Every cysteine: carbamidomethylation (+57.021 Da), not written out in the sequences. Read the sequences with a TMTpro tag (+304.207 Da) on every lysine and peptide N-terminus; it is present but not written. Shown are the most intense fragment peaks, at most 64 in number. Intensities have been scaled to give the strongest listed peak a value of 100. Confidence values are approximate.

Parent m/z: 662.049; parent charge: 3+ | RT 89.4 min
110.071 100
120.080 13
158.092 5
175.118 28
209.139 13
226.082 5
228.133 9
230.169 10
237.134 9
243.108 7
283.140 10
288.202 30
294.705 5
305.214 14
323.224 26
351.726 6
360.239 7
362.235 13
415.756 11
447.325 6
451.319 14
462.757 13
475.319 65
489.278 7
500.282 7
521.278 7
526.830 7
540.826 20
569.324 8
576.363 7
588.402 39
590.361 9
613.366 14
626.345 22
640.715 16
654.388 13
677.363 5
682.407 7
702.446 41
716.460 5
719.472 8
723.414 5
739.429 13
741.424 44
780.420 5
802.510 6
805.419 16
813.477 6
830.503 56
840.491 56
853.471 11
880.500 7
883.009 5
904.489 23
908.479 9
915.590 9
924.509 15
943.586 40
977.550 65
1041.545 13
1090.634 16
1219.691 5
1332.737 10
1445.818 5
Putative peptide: GILNQLHVQLM(ox)ELR (confidence 0.99)
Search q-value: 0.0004
Explained peaks:
110.071 100 immonium H
120.080 13 n/a
158.092 5 y1-NH3
175.118 28 y1
209.139 13 internal-HV-CO
226.082 5 n/a
228.133 9 internal-LN
230.169 10 n/a
237.134 9 internal-HV
243.108 7 internal-NQ
283.140 10 n/a
288.202 30 y2
294.705 5 n/a
305.214 14 cleaved tag
323.224 26 n/a
351.726 6 n/a
360.239 7 n/a
362.235 13 b1
415.756 11 n/a
447.325 6 a2
451.319 14 n/a
462.757 13 n/a
475.319 65 b2
489.278 7 y8-CH4SO 2+
500.282 7 y4-CH4SO
521.278 7 y8 2+
526.830 7 n/a
540.826 20 b7 2+
569.324 8 n/a
576.363 7 n/a
588.402 39 b3
590.361 9 b8 2+
613.366 14 y5-CH4SO
626.345 22 n/a
640.715 16 prec-CH4SO 3+
654.388 13 b9 2+
677.363 5 y5
682.407 7 n/a
702.446 41 b4
716.460 5 n/a
719.472 8 n/a
723.414 5 n/a
739.429 13 n/a
741.424 44 y6-CH4SO
780.420 5 n/a
802.510 6 a5
805.419 16 y6
813.477 6 b5-NH3
830.503 56 b5
840.491 56 y7-CH4SO
853.471 11 n/a
880.500 7 n/a
883.009 5 n/a
904.489 23 y7
908.479 9 n/a
915.590 9 a6
924.509 15 n/a
943.586 40 b6
977.550 65 y8-CH4SO
1041.545 13 y8
1090.634 16 y9-CH4SO
1219.691 5 n/a
1332.737 10 y11-CH4SO
1445.818 5 y12-CH4SO

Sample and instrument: Species of origin: Homo sapiens. The sample was digested using trypsin. Fragment spectra were generated by HCD and measured on Orbitrap Exploris 480.